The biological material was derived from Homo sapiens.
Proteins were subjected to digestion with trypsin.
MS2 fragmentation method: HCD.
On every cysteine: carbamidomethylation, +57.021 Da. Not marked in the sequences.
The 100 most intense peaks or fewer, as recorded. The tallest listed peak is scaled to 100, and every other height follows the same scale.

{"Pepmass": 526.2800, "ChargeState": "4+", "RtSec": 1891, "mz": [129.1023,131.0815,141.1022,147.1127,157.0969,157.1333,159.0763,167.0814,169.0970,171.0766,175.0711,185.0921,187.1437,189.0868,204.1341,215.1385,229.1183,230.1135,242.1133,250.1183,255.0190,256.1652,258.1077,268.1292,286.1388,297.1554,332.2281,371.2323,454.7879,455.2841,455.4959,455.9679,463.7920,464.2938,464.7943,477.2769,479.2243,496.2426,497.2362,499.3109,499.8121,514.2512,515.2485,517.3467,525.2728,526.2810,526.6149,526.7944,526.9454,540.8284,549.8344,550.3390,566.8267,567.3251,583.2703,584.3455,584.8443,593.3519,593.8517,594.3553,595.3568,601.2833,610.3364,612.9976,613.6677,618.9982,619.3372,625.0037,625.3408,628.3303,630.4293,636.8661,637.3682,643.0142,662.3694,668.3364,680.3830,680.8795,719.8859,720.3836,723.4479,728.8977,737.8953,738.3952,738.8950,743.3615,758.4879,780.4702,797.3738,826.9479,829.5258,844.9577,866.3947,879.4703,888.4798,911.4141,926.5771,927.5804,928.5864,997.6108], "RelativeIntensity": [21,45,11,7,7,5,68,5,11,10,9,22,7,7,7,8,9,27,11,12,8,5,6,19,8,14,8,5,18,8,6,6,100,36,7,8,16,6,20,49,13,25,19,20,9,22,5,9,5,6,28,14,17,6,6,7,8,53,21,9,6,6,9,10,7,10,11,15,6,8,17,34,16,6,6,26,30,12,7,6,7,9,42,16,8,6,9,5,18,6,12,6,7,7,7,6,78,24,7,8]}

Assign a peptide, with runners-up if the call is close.
SAAPSTLDSSSTAPAQLGKKGK (confidence 0.99)

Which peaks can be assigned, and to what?
463.79 -> y9(2+) | 926.58 -> y9 | 159.08 -> b2 | 593.35 -> y12(2+) | 499.31 -> y10(2+) | 131.08 -> a2 | 737.90 -> y15(2+) | 464.29 -> y9(2+) 13C | 636.87 -> y13(2+) | 680.38 -> y14(2+) | 549.83 -> y11(2+) | 230.11 -> b3 | 514.25 -> int PSTLD | 927.58 -> y9 13C | 185.09 -> int PS | 526.28 -> precursor(4+) | 593.85 -> y12(2+) 13C | 129.10 -> y1-H2O | 497.24 -> b6-H2O | 517.35 -> y5 | 268.13 -> int PST-H2O | 630.43 -> y6 | 637.37 -> y13(2+) 13C | 738.40 -> y15(2+) 13C | 625.00 -> y19(3+) | 297.16 -> int PAQ | 550.34 -> y11(2+) 13C | 499.81 -> y10(2+) 13C | 680.88 -> y14(2+) 13C | 829.53 -> y8 | 169.10 -> int AP | 141.10 -> int AP-CO | 171.08 -> int ST-H2O | 229.12 -> int LD | 594.36 -> y12(2+) 13C2 | 758.49 -> y7 | 175.07 -> int SS | 728.90 -> y15-H2O(2+) | 628.33 -> b7 | 997.61 -> y10 | 332.23 -> y3 | 286.14 -> int PST | 215.14 -> int TL | 738.90 -> y15(2+) 13C2 | 584.84 -> y12-H2O(2+) 13C | 157.10 -> int PS-CO | 464.79 -> y9(2+) 13C2 | 879.47 -> y18-H2O(2+) | 584.35 -> y12-H2O(2+) | 147.11 -> y1 | 187.14 -> int TL-CO | 189.09 -> int ST | 928.59 -> y9 13C2 | 204.13 -> y2 | 888.48 -> y18(2+) | 844.96 -> y17(2+) | 595.36 -> int PAQLGK | 625.34 -> y19(3+) 13C | 540.83 -> y11-H2O(2+) | 743.36 -> b8 | 601.28 -> int PSTLDS | 371.23 -> y7-NH3(2+) | 167.08 -> int PS-H2O

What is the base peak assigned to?
That peak, m/z 463.7920, is y9(2+): the last 9 residues (PAQLGKKGK), charge 2+.

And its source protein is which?
Signal recognition particle receptor subunit beta (SRPRB, Q9Y5M8), residues 209 to 230.

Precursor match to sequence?
Since the calculated m/z is 526.2827, the error works out to -5.0 ppm.

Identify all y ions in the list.
y1, y2, y3, y5, y6, y7, y8, y9, y10, y11, y12, y13, y14, y15, y17, y18 and y19.